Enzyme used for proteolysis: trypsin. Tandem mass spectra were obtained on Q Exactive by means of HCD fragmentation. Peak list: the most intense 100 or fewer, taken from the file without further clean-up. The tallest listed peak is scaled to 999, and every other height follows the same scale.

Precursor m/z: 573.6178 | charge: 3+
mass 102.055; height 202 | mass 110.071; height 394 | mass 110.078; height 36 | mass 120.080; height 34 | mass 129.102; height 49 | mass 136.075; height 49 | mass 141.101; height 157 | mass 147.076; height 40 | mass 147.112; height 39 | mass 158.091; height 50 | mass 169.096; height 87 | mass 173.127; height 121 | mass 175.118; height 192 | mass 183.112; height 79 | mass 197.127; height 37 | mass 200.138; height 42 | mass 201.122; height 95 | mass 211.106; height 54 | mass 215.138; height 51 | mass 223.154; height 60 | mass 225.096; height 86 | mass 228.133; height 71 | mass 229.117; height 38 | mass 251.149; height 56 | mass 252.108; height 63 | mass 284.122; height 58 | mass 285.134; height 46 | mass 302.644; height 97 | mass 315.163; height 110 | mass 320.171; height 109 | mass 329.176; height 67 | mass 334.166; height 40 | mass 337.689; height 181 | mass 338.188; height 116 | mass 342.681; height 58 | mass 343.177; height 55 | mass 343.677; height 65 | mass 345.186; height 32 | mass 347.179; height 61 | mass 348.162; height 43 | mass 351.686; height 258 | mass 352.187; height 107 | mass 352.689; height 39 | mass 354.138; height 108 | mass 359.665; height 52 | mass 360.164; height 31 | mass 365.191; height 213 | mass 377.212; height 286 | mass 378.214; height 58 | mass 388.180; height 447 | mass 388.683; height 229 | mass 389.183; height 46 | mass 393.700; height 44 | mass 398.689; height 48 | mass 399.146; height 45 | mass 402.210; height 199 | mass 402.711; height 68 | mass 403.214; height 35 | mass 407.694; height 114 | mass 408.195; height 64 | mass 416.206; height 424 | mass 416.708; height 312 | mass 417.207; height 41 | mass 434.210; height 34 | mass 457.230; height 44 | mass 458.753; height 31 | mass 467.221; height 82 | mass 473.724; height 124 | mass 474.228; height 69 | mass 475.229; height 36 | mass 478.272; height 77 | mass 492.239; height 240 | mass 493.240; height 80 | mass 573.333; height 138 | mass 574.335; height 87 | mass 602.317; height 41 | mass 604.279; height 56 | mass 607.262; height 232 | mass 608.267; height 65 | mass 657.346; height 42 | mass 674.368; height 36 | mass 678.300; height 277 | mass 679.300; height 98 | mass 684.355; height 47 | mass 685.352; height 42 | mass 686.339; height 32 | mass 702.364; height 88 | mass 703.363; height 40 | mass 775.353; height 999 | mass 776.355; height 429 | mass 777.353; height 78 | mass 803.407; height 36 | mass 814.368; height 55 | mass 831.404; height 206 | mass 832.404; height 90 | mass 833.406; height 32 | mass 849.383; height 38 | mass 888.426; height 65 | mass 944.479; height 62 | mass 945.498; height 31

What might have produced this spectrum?
LNHISHEIPADDTTR
Confidence in the match: confident

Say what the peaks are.
102.055 immonium E, 110.071 immonium H, 141.101 int. PA-CO, 158.091 y1-NH3, 169.096 int. PA, 173.127 int. IS-CO, 175.118 y1, 183.112 int. IS-H2O, 200.138 a2, 201.122 int. IS, 211.106 b2-NH3, 223.154 int. HI-CO, 225.096 int. SH, 228.133 b2, 251.149 int. HI, 252.108 int. NH, 284.122 int. PAD, 342.681 b6-H2O++, 347.179 b3-H2O, 348.162 b3-NH3, 351.686 b6++, 352.187 b6++ isotope, 352.689 b6++ 2nd isotope, 354.138 int. SHE, 365.191 b3, 377.212 y3, 378.214 y3 isotope, 388.180 y7++, 388.683 y7++ isotope, 389.183 y7++ 2nd isotope, 399.146 int. PADD, 407.694 b7-NH3++, 408.195 b7-NH3++ isotope, 416.206 b7++, 416.708 b7++ isotope, 417.207 b7++ 2nd isotope, 467.221 int. ISHE, 474.228 y4-H2O, 475.229 y4-H2O isotope, 478.272 b4, 492.239 y4, 493.240 y4 isotope, 607.262 y5, 608.267 y5 isotope, 674.368 a6, 678.300 y6, 679.300 y6 isotope, 684.355 b6-H2O, 685.352 b6-H2O isotope, 702.364 b6, 703.363 b6 isotope, 775.353 y7, 776.355 y7 isotope, 777.353 y7 2nd isotope, 803.407 a7, 831.404 b7, 832.404 b7 isotope, 833.406 b7 2nd isotope